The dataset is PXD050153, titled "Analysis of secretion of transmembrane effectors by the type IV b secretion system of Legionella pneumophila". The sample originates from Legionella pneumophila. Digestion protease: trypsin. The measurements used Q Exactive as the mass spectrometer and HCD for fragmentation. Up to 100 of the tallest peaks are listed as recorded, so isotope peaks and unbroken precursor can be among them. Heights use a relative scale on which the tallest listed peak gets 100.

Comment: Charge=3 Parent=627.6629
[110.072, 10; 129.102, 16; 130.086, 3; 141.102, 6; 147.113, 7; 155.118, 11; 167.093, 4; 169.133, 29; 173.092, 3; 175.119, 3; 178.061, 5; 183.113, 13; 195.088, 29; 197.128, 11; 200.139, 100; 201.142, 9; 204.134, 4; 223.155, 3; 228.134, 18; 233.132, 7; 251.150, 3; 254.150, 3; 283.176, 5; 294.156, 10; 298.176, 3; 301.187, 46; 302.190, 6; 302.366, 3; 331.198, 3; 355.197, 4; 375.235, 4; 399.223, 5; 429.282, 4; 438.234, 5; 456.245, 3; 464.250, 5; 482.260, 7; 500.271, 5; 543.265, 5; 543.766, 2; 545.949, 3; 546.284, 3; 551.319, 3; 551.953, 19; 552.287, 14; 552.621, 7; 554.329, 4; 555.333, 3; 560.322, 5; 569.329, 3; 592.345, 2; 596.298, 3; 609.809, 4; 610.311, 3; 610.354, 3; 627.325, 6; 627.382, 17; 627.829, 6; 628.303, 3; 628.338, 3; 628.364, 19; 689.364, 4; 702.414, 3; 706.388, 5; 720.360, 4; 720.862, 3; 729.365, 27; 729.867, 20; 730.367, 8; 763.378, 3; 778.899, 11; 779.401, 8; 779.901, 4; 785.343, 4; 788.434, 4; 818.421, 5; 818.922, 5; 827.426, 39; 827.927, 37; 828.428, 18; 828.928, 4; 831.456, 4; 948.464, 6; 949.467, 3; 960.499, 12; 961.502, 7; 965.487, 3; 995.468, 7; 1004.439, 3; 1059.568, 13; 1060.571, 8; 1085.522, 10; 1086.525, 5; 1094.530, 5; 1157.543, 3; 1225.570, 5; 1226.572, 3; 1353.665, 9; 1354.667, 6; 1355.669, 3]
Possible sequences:
1) NIPVGTTIHC(+57.02)VEMKPGK (99%)
Mass error: +1.1 ppm | Matched intensity: 64% | Bonds covered: 12 of 16 | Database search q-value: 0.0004 | Protein: Large ribosomal subunit protein uL2 (rplB, Q5ZYP0) | Location: 134-150 | Organism: Legionella pneumophila | Neutral mass: 1879.967 Da
Peak assignments: 147.113 (y_1) | 204.134 (y_2) | 301.187 (y_3) | 429.282 (y_4) | 560.322 (y_5) | 689.364 (y_6) | 788.434 (y_7) | 948.464 (y_8) | 1085.522 (y_9) | 543.265 (y_9++) | 729.365 (y_13++) | 778.899 (y_14++) | 827.426 (y_15++) | 551.953 (y_15+++) | 228.134 (b_2) | 129.102 (y_1-H2O) | 130.086 (y_1-NH3) | 283.176 (y_3-H2O) | 720.360 (y_13-H2O++) | 818.421 (y_15-H2O++) | 464.250 (b_5-NH3) | 200.139 (a_2) | 169.133 (internal PV-CO) | 197.128 (internal PV) | 223.155 (internal IH-CO) | 251.150 (internal IH) | 254.150 (internal PVG) | 355.197 (internal PVGT) | 456.245 (internal PVGTT) | 569.329 (internal PVGTTI) | 110.072 (imm(H)) | 201.142 (a_2 13C) | 302.190 (y_3 13C) | 543.766 (y_9++ 13C) | 552.287 (y_15+++ 13C) | 552.621 (y_15+++ 13C2) | 720.862 (y_13-H2O++ 13C) | 729.867 (y_13++ 13C) | 730.367 (y_13++ 13C2) | 779.401 (y_14++ 13C) | 779.901 (y_14++ 13C2) | 818.922 (y_15-H2O++ 13C) | 827.927 (y_15++ 13C) | 828.428 (y_15++ 13C2) | 828.928 (y_15++ 13C3) | 949.467 (y_8 13C) | 1086.525 (y_9 13C)